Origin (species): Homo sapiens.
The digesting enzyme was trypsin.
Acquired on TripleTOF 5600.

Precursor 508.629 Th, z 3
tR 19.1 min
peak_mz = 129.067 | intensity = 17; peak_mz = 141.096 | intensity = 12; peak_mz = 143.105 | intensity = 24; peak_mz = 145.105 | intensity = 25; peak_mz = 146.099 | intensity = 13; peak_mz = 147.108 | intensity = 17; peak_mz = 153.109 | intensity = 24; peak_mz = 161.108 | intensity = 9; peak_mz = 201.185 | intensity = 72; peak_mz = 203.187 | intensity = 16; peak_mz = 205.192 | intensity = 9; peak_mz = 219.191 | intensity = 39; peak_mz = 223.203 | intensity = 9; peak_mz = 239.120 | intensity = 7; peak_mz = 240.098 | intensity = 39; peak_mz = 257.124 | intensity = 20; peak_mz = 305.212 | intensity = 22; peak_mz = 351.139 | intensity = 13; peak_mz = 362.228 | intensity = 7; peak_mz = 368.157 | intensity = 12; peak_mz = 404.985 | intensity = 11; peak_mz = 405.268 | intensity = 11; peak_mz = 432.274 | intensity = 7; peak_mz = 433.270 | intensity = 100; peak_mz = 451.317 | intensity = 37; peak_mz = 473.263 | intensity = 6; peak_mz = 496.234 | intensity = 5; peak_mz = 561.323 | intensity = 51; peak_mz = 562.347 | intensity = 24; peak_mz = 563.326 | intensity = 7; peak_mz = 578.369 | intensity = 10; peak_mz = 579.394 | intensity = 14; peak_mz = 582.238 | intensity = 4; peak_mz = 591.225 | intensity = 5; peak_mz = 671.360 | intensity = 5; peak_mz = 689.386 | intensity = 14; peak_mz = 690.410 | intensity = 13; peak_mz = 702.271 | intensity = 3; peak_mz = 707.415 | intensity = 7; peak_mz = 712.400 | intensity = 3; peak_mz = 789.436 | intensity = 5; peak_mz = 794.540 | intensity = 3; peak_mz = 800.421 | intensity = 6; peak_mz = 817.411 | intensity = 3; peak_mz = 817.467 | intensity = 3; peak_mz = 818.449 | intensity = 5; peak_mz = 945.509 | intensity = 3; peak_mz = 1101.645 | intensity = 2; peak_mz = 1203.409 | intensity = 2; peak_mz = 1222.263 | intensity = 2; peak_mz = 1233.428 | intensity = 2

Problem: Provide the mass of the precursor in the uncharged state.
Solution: The m/z less the proton mass (1.00728), all multiplied by 3, is 1522.865 Da.

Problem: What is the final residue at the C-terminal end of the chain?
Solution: K, that is, lysine.

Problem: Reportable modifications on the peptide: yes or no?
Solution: The answer is yes: an iTRAQ 8-plex tag on the N-terminus and an iTRAQ 8-plex tag on K7.

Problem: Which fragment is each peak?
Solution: y(1) at 451.317, b(1) at 433.270, b(2) at 561.323, b(3) at 689.386, b(5) at 945.509, y(2)-NH3 at 562.347, y(3)-NH3 at 690.410, b(4)-NH3 at 800.421, tag ion at 305.212

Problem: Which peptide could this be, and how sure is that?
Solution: (itraq8)-QQQQQQK(itraq8)
ID confidence: 98%

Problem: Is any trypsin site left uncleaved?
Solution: It has none.

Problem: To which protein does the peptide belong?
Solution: Uncharacterized protein C9orf43 (C9orf43, Q8TAL5), residues 299 to 305 (other genes whose proteins hold it: 12).

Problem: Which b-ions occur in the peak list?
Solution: b1, b2, b3 and b5.

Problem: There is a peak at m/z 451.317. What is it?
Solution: m/z 451.317 = y(1); the last residue (K), charge 1+.